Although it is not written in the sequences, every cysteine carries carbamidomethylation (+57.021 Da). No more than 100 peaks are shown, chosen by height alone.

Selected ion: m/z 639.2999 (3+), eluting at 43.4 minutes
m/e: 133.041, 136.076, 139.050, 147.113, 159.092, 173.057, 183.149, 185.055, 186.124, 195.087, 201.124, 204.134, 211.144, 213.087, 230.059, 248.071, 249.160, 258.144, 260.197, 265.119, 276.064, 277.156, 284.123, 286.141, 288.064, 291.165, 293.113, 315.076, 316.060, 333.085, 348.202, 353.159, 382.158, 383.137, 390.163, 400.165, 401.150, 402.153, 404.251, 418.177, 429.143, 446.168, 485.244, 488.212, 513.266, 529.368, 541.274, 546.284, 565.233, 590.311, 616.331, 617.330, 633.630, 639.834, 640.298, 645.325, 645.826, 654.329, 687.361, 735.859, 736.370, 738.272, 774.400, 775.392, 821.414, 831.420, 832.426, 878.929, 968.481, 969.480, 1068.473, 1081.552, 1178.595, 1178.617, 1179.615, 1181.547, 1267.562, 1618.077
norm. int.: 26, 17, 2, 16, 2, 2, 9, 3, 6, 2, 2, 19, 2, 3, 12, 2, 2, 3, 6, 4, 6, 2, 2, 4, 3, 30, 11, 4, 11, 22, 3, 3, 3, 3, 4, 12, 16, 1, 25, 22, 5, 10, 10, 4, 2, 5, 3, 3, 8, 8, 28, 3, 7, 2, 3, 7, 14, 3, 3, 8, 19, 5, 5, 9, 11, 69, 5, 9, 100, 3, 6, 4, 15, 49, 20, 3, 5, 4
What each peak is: 147.113 (y_1 +K), 204.134 (y_2 +G), 291.165 (y_3 +S), 404.251 (y_4 +I), 616.331 (y_6 +PD), 687.361 (y_7 +A), 774.400 (y_8 +S), 831.420 (y_9 +G), 968.481 (y_10 +H), 1081.552 (y_11 +I), 541.274 (y_11^2), 1178.617 (y_12 +P), 654.329 (y_13^2 +E), 735.859 (y_14^2 +Y), 276.064 (b_2 +CN(deam)), 333.085 (b_3 +G), 446.168 (b_4 +I), 738.272 (b_6 +YE), 186.124 (y_2-18), 645.325 (y_13-18^2), 645.826 (y_13-17^2), 315.076 (b_3-18), 316.060 (b_3-17), 429.143 (b_4-17), 133.041 (a_1), 248.071 (a_2), 418.177 (a_4), 633.630 (precursor-17^3), 173.057 (int(N(deam)G)), 183.149 (int(PI-28)), 195.087 (int(HG)), 201.124 (int(IS)), 211.144 (int(PI)), 213.087 (int(PD)), 249.160 (int(IY-28)), 258.144 (int(ISG)), 265.119 (int(YE-28)), 277.156 (int(IY)), 284.123 (int(APD)), 286.141 (int(N(deam)GI)), 293.113 (int(YE)), 348.202 (int(PIH)), 353.159 (int(HGSA)), 390.163 (int(YEP)), 136.076 (imm Y), 617.330 (y_6+i), 832.426 (y_9+i), 969.480 (y_10+i), 1179.615 (y_12+i)
Possible identities:
#1 CN(deam)GIYEPIHGSAPDISGK	near certain
Modifications: deamidation on N2; Formula: C82H126N22O29S; Calculated mass: 1914.8782 Da; Mass error: -0.2 ppm; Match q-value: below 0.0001; Observed mass: 1914.878 Da; Order not fixed by the main ion series: C1-N2, P13-D14

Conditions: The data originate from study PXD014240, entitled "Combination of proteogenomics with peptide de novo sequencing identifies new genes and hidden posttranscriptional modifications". Sample from Sordaria macrospora. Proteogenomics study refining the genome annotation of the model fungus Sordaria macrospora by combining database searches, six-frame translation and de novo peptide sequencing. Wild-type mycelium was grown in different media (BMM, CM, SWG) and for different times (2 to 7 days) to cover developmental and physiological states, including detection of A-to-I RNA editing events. Sample details: strain: R19027 (wild type); genotype: wild type; genome: PRJNA391581; material: mycelium; time: 7 days; medium: BMM liquid medium; method: trypsin digestion, pH 8. Enzyme used for proteolysis: trypsin.